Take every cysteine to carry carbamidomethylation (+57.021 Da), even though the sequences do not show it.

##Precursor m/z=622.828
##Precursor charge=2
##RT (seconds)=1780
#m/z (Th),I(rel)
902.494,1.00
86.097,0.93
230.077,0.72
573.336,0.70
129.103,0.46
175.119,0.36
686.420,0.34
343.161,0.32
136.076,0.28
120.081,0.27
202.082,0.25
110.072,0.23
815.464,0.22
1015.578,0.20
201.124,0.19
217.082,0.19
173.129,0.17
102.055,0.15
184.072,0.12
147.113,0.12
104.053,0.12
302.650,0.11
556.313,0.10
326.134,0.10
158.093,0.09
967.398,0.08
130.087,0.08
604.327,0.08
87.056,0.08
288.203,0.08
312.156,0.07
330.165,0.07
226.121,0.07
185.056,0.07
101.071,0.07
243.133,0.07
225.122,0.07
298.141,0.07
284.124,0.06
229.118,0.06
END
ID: NDISELPTSLR
How sure: 99%
Intensity explained: 74%
Cleavages seen: 7 of 10
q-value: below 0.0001
Protein match: Leucine rich repeat (EmuJ_000988700, A0A068YC90)
Explained peaks:
immonium L/I 86.10
a1 87.06
immonium E 102.06
y1-NH3 158.09
IS-CO internal 173.13
y1 175.12
IS internal 201.12
a2 202.08
SE internal 217.08
EL-H2O internal 225.12
DI internal 229.12
b2 230.08
EL internal 243.13
y2 288.20
ISE-H2O internal 312.16
b3-NH3 326.13
ISE internal 330.17
b3 343.16
y5-NH3 556.31
y5 573.34
y6 686.42
y7 815.46
y8 902.49
y9 1015.58

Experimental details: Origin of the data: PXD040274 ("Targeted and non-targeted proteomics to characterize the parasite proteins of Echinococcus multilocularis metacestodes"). Sample species: Echinococcus multilocularis. Sample conditions: material: metacestode vesicle tissue; method: nanoLC C18, Q Exactive, data-dependent label-free. The peptides result from digestion with trypsin. Spectra were acquired by HCD fragmentation.